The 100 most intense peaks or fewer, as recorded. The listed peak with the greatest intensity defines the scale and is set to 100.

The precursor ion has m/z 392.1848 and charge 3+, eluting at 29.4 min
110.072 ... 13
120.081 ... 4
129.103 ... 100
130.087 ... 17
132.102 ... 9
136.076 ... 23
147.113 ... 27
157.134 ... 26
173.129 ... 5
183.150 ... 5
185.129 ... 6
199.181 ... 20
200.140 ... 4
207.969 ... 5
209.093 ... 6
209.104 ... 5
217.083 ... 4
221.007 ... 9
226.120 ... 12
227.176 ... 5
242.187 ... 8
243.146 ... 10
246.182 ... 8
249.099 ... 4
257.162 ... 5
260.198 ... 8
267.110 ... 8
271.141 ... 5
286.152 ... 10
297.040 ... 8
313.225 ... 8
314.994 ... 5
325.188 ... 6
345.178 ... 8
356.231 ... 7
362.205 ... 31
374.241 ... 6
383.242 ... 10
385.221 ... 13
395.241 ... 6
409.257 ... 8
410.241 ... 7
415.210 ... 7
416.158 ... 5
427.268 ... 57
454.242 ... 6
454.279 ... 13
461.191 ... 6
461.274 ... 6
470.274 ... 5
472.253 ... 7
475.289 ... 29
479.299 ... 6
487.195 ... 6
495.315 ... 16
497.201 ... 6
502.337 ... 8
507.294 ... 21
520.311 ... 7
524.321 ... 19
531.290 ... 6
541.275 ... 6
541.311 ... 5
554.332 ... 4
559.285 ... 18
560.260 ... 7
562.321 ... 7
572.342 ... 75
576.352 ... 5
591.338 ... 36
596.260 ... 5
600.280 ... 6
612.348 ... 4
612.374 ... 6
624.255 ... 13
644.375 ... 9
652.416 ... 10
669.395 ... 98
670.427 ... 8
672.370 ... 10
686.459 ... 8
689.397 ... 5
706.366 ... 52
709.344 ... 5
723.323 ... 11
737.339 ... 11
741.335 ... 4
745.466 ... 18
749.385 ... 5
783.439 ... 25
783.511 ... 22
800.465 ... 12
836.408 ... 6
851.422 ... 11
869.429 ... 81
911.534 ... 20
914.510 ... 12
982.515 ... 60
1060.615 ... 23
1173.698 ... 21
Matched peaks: {"132.10": "y1 +I", "497.20": "b4", "249.10": "b4 2+", "110.07": "immonium H"}
Sequences that fit:
1) TEHEMAKSEI (25%)
Neutral mass: 1173.533 Da

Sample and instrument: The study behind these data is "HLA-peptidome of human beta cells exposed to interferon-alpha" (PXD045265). Sample: Homo sapiens. Recorded for this sample: strain: ECN90 beta-cell line; material: pancreatic beta cells; treatment: interferon-alpha; fraction: even HPLC fractions pool. The experiment did not involve protease digestion of the sample. The peptides were measured on Q Exactive HF.